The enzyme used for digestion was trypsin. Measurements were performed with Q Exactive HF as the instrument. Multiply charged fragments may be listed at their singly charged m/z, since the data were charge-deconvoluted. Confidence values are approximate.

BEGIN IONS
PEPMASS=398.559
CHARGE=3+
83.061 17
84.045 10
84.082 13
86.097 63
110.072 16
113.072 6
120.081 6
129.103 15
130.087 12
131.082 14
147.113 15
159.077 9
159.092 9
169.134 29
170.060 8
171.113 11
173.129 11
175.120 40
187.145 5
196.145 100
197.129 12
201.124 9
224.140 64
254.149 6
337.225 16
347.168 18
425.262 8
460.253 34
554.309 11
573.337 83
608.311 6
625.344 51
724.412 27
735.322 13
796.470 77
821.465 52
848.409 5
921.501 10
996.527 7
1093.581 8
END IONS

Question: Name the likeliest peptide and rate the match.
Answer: ASLTPVAEHLR 0.99

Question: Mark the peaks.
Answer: 84.05 imm(E-H2O), 86.10 imm(L/I), 110.07 imm(H), 131.08 a2, 159.08 b2, 175.12 y1, 254.15 b3-H2O, 425.26 y3, 554.31 y4, 608.31 y5-NH3, 625.34 y5, 724.41 y6, 821.47 y7

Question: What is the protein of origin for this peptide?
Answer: Transcriptional repressor MprA (SRIMR7_12405, A0ABY3Z397), residues 142 to 152.

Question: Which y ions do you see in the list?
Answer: y1, y3, y4, y5, y6 and y7.

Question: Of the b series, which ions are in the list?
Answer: b2.